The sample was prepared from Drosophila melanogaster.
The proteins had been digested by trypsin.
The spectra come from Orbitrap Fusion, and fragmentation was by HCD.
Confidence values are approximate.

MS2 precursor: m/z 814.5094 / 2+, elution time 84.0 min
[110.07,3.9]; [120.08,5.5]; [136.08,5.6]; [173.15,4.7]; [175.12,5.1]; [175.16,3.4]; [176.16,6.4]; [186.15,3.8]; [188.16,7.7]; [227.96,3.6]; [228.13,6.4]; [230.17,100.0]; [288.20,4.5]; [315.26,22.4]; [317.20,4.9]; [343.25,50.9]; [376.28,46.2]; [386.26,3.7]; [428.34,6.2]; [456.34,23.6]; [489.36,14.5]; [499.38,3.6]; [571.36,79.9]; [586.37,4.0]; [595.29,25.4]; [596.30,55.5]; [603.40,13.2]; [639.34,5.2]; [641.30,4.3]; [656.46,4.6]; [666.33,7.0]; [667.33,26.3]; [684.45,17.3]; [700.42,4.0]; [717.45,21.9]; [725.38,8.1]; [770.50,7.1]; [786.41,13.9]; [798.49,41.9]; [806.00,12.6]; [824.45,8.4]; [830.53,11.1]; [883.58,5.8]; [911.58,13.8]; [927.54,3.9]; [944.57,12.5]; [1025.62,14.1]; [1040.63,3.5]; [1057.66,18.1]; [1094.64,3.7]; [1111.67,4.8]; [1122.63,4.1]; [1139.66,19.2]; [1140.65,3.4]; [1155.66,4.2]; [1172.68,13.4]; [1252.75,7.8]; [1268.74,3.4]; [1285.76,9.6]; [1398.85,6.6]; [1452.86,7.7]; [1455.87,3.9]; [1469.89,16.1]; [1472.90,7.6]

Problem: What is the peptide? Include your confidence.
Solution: {"(+229.16)-LIDLNLNNIK(+229.16)": "almost certain"}

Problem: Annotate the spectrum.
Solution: 228.13 is internal-LN, 230.17 is tag ion, 315.26 is a1, 343.25 is b1, 376.28 is y1, 428.34 is a2, 456.34 is b2, 489.36 is y2, 571.36 is b3, 586.37 is y3-NH3, 603.40 is y3, 656.46 is a4, 684.45 is b4, 700.42 is y4-NH3, 717.45 is y4, 770.50 is a5, 798.49 is b5, 806.00 is parent-NH3^2, 830.53 is y5, 883.58 is a6, 911.58 is b6, 927.54 is y6-NH3, 944.57 is y6, 1025.62 is b7, 1040.63 is y7-NH3, 1057.66 is y7, 1111.67 is a8, 1122.63 is b8-NH3, 1139.66 is b8, 1155.66 is y8-NH3, 1172.68 is y8, 1252.75 is b9, 1268.74 is y9-NH3, 1285.76 is y9